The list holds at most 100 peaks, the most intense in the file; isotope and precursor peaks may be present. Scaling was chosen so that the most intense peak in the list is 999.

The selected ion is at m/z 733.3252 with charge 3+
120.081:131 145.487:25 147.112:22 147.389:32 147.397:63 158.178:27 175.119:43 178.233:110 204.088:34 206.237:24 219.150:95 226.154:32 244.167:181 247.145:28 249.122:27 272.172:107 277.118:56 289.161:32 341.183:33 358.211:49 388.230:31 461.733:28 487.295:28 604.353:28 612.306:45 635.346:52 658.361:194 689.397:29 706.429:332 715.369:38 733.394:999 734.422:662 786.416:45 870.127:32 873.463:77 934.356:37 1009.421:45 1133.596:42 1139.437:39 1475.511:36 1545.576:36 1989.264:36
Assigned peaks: 175.119 (y1 +R); 289.161 (y2 +N); 388.230 (y3 +V); 487.295 (y4 +V); 658.361 (y6 +GN); 786.416 (y7 +Q); 873.463 (y8 +S); 247.145 (b2 +FV); 219.150 (a2); 120.081 (imm. F)
Top candidate: FVAENDEEFEDSQGNVVNR, probability 90%
Elemental formula: C92H136N26O37; Monoisotopic mass: 2196.9560 Da; Cleavages seen: 8 of 18; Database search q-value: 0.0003; Measured neutral mass: 2196.954 Da

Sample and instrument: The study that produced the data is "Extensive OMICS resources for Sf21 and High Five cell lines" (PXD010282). Organisms in this study: Spodoptera frugiperda and Trichoplusia ni. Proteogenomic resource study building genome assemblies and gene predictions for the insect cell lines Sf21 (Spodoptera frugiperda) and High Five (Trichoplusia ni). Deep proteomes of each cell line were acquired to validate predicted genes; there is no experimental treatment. Sample details: strain: High Five; material: cells; extract: tryptic peptides, high pH reversed-phase prefractionated; method: MaxQuant Andromeda peak list, HCD FTMS. Digestion: trypsin. Fragment m/z values are singly charged equivalents where a charge could be assigned, and as recorded otherwise.